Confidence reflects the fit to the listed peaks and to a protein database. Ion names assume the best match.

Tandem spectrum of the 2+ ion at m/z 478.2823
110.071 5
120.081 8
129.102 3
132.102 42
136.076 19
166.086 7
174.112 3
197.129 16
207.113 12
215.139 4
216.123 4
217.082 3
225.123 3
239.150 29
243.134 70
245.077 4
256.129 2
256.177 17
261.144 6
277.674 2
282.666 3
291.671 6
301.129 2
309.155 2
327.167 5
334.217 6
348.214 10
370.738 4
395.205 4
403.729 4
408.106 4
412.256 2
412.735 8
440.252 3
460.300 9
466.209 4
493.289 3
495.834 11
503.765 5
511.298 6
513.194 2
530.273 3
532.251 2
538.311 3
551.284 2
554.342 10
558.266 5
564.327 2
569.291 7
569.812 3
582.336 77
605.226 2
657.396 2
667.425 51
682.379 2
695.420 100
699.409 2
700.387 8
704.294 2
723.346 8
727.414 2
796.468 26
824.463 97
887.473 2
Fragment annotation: 132.102 is y1 +L, 261.144 is y2 +E, 700.387 is y7, 256.177 is b2 +VR, 511.298 is b5 +PGT, 582.336 is b6 +A, 291.671 is b6++, 695.420 is b7 +L, 348.214 is b7++, 824.463 is b8 +E, 412.735 is b8++, 243.134 is y2-H2O, 682.379 is y7-H2O, 239.150 is b2-NH3, 493.289 is b5-H2O, 564.327 is b6-H2O, 282.666 is b6-H2O++, 403.729 is b8-H2O++, 554.342 is a6, 667.425 is a7, 796.468 is a8, 256.129 is int(PGT), 327.167 is int(PGTA), 440.252 is int(PGTAL), 569.291 is int(PGTALE)
Matches:
- VRPGTALEL	confident
Monoisotopic mass: 954.5498 Da; Intensity explained: 76%; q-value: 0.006; Species: Homo sapiens; Precursor neutral mass: 954.550 Da

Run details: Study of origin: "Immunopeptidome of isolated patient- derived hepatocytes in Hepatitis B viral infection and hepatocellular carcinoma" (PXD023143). The sample material stems from Homo sapiens. Recorded for this sample: extract: HLA-I bound peptides (immunoprecipitation). Enzyme: none (no digestion step). Setup: Orbitrap Fusion Lumos, HCD.